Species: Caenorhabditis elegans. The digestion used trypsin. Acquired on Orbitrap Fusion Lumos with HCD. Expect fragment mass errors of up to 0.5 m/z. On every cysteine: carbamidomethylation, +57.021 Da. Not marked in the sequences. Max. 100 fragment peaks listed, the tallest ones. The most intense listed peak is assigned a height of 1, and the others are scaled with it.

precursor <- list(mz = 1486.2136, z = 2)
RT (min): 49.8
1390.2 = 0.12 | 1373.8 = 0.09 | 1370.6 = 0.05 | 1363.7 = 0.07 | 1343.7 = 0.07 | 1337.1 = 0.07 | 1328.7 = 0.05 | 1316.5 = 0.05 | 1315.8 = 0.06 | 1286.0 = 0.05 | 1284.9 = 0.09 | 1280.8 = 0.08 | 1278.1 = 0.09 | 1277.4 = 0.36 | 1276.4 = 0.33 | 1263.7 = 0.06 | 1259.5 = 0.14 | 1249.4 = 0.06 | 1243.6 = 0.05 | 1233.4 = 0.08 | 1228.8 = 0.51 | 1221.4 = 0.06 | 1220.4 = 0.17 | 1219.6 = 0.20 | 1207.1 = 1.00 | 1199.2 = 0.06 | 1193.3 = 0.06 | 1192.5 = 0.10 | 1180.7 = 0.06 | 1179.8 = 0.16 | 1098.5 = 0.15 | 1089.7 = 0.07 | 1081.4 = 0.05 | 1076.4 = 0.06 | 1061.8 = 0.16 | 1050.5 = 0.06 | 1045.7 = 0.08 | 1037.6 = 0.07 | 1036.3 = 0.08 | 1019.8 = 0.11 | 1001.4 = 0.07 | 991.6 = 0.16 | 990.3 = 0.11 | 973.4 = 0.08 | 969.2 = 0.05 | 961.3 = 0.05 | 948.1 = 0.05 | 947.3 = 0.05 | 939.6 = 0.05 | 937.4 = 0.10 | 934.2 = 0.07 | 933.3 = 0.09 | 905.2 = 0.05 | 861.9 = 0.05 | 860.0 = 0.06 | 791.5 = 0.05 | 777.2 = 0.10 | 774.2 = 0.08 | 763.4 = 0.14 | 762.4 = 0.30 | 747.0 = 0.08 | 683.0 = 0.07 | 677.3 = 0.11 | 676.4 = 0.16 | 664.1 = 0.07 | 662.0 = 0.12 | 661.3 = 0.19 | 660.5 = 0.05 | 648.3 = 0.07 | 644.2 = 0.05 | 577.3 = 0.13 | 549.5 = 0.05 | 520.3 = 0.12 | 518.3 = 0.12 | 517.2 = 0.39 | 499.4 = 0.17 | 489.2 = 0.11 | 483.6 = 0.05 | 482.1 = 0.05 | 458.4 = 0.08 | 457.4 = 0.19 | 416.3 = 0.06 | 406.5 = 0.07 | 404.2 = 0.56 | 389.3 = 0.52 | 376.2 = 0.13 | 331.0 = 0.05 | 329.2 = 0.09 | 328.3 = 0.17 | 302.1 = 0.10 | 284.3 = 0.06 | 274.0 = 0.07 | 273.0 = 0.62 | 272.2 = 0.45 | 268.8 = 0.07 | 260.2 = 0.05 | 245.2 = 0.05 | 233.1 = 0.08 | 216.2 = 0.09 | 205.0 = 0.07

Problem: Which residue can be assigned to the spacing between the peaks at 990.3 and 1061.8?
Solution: The interval measures 71.5 and matches alanine (A), residue mass 71.0.

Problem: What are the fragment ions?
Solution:
y2 +PR 272.2
y4 +GQ 457.4
y6 +GF 661.3
y7 +T 762.4
y8 +K[Carbamyl] 933.3
y9 +G 990.3
y10 +A 1061.8
y12 +SQ 1276.4
y21(2+) 1179.8
y23(2+) +IP 1284.9
b2 +SQ 216.2
b3 +G 273.0
b4 +M 404.2
b5 +I 517.2
b7 +PY 777.2
b9 +QM 1036.3
b11 +GV 1192.5
y6-NH3 644.2
y12-NH3 1259.5
b10-NH3 1076.4
a3 245.2
a4 376.2
a5 489.2
y4 iso1 458.4
b5 iso1 518.3
y7 iso1 763.4

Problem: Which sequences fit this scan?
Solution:
- SQGMIPYQMGVNFLESQAGK[Carbamyl]TGFGQPR (0.85)

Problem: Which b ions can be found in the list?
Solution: b2, b3, b4, b5, b7, b9 and b11.